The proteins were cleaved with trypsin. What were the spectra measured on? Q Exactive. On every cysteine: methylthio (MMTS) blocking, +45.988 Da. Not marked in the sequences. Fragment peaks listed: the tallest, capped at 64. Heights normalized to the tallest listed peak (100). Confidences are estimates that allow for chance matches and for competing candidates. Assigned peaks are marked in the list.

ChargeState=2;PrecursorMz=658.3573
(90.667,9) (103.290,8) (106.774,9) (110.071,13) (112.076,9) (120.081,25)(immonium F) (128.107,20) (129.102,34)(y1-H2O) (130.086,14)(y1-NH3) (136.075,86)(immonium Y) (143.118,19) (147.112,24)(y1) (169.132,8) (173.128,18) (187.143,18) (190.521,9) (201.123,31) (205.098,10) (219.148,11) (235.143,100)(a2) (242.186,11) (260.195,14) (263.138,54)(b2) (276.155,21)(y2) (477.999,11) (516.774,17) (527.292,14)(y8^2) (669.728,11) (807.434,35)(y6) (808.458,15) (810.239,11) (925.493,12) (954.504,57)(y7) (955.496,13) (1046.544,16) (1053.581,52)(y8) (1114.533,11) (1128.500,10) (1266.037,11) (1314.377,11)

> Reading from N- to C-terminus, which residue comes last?
Lysine, i.e. K.

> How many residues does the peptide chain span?
Length: 10 residues.

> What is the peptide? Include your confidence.
YVVFFIRDEK
Conf.: high